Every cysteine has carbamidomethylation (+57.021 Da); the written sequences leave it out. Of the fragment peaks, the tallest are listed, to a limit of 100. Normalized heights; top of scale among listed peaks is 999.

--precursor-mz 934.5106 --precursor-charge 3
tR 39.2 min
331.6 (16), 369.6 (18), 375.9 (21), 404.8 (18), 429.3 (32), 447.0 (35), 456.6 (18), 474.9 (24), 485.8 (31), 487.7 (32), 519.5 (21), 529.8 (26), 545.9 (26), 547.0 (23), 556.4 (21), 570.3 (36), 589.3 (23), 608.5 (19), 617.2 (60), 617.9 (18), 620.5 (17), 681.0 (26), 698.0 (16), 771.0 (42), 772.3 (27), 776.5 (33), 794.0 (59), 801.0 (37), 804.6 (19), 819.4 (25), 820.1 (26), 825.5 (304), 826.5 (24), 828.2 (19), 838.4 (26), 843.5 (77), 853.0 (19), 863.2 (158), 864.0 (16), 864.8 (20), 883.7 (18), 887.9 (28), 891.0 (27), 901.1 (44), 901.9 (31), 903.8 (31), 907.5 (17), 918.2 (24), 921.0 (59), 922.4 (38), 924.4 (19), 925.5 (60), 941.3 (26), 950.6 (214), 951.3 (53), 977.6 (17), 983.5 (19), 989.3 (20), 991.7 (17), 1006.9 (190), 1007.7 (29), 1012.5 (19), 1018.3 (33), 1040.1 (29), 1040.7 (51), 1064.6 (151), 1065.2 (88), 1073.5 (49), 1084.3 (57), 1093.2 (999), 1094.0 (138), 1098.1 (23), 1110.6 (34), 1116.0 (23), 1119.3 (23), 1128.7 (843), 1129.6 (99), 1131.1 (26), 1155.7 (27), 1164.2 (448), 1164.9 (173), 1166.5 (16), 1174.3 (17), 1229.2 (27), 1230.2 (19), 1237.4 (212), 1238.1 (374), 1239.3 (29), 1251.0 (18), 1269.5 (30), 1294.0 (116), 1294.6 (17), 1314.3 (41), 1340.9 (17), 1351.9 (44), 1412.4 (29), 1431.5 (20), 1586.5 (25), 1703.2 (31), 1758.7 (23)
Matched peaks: 794.0 (y15^2+) | 901.1 (y17^2+) | 950.6 (y18^2+) | 1006.9 (y19^2+) | 1064.6 (y20^2+) | 1093.2 (y21^2+) | 1128.7 (y22^2+) | 1164.2 (y23^2+) | 1238.1 (y24^2+) | 825.5 (y24^3+) | 1294.0 (y25^2+) | 863.2 (y25^3+) | 1351.9 (y26^2+) | 1314.3 (b26^2+)
Leading candidate: VDIFAAGDIVDVTGTTKGHGFQGVIKR (99%)
Modified residues: none
Formula: C125H201N35O38
Monoisotopic mass: 2800.4872 Da
Share of listed intensity explained: 58%
Protein: Large ribosomal subunit protein uL3 (rplC, A0A2T5IPA3)
Protein positions: 99-125
Measured neutral mass: 2800.510 Da
Order not shown by the fragments: D11-V12, T13-K26

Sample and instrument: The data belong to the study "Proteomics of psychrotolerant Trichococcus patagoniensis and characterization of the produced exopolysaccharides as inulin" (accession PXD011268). The material is from Trichococcus patagoniensis. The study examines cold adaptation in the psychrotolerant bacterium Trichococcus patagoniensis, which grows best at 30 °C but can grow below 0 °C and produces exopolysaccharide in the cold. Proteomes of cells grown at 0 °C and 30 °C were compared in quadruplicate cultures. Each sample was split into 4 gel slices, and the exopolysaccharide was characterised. The sample: strain: DSM 18806T; material: cells; treatment: growth at 0 °C; extract: French press lysate, in-gel tryptic digest; fraction: gel slice d. Proteins were proteolysed with trypsin. The instrument was LTQ Orbitrap, and the fragmentation method was CID. MS2 resolution: low (0.5 m/z tolerance).